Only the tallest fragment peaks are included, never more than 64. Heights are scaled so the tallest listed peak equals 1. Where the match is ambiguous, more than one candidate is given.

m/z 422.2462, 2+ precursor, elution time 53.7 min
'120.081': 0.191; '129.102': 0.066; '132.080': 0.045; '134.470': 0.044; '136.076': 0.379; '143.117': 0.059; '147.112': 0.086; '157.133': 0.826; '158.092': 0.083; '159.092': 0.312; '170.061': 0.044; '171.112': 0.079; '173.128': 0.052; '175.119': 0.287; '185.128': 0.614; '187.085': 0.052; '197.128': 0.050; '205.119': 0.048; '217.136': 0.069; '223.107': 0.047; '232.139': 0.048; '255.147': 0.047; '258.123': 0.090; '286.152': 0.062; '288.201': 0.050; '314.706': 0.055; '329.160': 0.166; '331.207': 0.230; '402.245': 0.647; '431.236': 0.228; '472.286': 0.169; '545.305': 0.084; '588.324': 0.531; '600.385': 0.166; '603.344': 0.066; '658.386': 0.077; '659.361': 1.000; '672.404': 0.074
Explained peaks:
175.119: y1
232.139: y2
331.207: y3
402.245: y4
588.324: y5
659.361: y6
185.128: b2
158.092: y1-17
286.152: y5-17^2+
157.133: a2
143.117: AV-28 internal
171.112: AV internal
258.123: AW internal
329.160: AWA internal
159.092: imm. W
Best match: ALAWAVGR [confident, 99%]
Formula: C39H62N12O9
Theoretical neutral mass: 842.4763 Da
Mass error: +1.9 ppm
Matched intensity: 70%
Bond coverage: 6 of 7
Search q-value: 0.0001
Protein match: Ribonuclease HII (rnhB, P52021)
Protein positions: 74-81

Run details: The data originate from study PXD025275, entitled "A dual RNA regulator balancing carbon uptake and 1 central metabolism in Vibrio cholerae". The sample was sourced from Vibrio cholerae O1 biovar El Tor str. N16961. Sample details: material: cell lysate immunoprecipitate; genotype: wild type with SPA-tagged vcdP over-expression plasmid; treatment: anti-FLAG pull-down; medium: LB; time: mid-log phase. Protein cleavage by trypsin. These are HCD spectra acquired on Q Exactive Plus.